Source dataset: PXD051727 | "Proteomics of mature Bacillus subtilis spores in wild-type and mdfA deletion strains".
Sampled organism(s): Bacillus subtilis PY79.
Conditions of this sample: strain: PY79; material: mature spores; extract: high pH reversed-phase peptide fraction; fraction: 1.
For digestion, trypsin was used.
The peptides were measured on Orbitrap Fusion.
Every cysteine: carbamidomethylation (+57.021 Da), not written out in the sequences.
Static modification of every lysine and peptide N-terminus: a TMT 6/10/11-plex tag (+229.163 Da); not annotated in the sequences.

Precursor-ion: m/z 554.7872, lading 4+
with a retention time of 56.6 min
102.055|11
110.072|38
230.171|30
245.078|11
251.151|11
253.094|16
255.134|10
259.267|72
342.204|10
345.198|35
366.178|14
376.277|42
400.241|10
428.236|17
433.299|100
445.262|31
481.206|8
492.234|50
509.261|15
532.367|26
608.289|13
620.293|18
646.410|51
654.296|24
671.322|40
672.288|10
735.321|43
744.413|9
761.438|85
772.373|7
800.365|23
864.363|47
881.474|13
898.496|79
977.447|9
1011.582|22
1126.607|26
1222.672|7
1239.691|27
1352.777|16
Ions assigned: {"102.055": "imm. E", "110.072": "imm. H", "230.171": "cleaved tag", "245.078": "int DE", "251.151": "int LH", "253.094": "int HD", "342.204": "int LLD", "345.198": "b1", "366.178": "int DLH", "376.277": "y1", "428.236": "b2-CH4SO", "433.299": "y2", "481.206": "int DLHD", "492.234": "b2", "532.367": "y3", "620.293": "b3", "646.410": "y4", "671.322": "b4-CH4SO", "735.321": "b4", "744.413": "y5-NH3", "761.438": "y5", "800.365": "b5-CH4SO", "864.363": "b5", "881.474": "y6-NH3", "898.496": "y6", "977.447": "b6", "1011.582": "y7", "1126.607": "y8", "1222.672": "y9-NH3", "1239.691": "y9", "1352.777": "y10"}
Ranking:
1. DM(+15.99)QDELLDLHDNVGK (confidence 0.99)
Theoretical neutral mass: 2215.1196 Da
Intensity explained: 83%
Backbone bonds with an ion: 14 of 14
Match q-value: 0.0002
Protein match: Glycine betaine transport ATP-binding protein OpuAA (opuAA, P46920)
Measured neutral mass: 2215.120 Da